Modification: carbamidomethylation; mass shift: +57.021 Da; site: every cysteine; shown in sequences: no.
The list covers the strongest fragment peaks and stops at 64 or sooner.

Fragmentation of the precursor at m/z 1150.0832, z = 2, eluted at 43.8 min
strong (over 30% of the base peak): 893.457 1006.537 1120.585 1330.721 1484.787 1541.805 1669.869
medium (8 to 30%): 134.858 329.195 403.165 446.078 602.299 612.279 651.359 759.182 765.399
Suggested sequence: GPM(ox)TGGIQGPGPINIGAGGPPQGPR [90%]
Molecular formula: C98H159N31O31S | Theoretical neutral mass: 2298.1539 Da | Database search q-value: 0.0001 | Source protein: Cleavage stimulation factor subunit 2 tau variant (CSTF2T, Q9H0L4) | Precursor neutral mass: 2298.152 Da
Ion assignments:
ion	m/z
y10	893.457
y17	1541.805
y16	1484.787
y12	1120.585
y11	1006.537
y18	1669.869
y14	1330.721
y8	765.399
y6	651.359
b7-H2O	612.279
y3	329.195
b4	403.165

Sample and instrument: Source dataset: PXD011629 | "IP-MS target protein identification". The sample: material: SDS-PAGE gel band of immunoprecipitate; treatment: immunoprecipitation with monoclonal antibody; extract: antibody pull-down, in-gel digest. Digestion was done with trypsin. Fragmentation mode: HCD.